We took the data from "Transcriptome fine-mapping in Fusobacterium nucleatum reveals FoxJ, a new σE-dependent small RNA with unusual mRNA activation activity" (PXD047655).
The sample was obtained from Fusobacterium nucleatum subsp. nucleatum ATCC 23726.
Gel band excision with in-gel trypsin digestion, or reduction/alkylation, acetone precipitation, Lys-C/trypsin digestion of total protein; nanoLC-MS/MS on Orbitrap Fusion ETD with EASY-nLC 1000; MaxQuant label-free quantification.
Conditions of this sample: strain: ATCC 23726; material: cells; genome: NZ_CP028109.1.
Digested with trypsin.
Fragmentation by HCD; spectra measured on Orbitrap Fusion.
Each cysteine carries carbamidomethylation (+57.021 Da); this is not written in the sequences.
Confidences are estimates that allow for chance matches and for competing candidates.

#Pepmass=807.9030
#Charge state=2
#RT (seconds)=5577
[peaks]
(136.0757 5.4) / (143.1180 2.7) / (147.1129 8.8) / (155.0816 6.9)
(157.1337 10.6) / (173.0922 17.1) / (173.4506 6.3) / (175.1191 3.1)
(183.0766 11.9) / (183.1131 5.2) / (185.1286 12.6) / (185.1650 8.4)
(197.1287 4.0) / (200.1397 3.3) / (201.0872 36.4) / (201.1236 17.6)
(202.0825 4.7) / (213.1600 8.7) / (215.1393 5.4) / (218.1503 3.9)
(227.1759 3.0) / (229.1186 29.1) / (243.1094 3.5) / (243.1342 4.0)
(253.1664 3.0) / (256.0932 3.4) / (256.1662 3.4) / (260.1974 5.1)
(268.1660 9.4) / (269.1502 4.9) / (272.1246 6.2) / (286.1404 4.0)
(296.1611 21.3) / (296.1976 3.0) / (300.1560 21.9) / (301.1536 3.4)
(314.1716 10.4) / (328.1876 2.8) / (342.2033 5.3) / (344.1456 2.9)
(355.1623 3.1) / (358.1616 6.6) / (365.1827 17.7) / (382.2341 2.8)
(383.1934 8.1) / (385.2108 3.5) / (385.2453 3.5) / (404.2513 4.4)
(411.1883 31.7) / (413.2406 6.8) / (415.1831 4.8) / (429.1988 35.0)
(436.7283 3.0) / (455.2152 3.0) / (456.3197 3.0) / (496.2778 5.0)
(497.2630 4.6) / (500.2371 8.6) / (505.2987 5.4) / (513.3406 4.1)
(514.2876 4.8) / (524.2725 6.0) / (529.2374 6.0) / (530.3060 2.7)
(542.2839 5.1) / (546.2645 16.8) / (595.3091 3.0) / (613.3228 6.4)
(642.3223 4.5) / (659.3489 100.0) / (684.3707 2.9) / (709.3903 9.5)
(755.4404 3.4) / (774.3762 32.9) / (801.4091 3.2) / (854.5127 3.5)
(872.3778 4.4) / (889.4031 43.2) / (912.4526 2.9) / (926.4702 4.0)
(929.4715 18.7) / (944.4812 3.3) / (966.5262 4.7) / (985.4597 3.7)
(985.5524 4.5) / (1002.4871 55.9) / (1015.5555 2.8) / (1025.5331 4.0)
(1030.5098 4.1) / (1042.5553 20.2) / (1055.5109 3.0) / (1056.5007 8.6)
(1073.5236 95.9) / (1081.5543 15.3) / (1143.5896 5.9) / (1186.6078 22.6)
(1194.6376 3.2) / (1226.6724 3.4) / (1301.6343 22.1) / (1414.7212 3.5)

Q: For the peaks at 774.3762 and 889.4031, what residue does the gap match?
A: The spacing of 115.0269 matches aspartate (D), whose residue mass is 115.0269.

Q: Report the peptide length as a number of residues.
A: It has 14 residues.

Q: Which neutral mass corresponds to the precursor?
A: Neutral mass = 2 × (m/z − 1.00728) = 1613.791 Da.

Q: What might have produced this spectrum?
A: EALDIAIDDIRNQE (confidence 99%)

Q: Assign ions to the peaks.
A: y4 546.2645 | y5 659.3489 | y6 774.3762 | y7 889.4031 | y8 1002.4871 | y9 1073.5236 | y10 1186.6078 | y11 1301.6343 | y12 1414.7212 | b2 201.0872 | b3 314.1716 | b4 429.1988 | b5 542.2839 | b6 613.3228 | y4-NH3 529.2374 | y5-NH3 642.3223 | y7-NH3 872.3778 | y8-NH3 985.4597 | y9-H2O 1055.5109 | y9-NH3 1056.5007 | b2-H2O 183.0766 | b3-H2O 296.1611 | b4-H2O 411.1883 | b5-H2O 524.2725 | b6-H2O 595.3091 | a2 173.0922 | a5 514.2876 | internal AL-CO 157.1337 | internal AL 185.1286 | internal LD-CO 201.1236 | internal LD 229.1186 | internal NQ 243.1094 | internal ALD 300.1560 | internal LDI 342.2033 | internal IDD 344.1456 | internal ALDI 413.2406 | internal AIDD 415.1831

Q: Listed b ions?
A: b2, b3, b4, b5 and b6.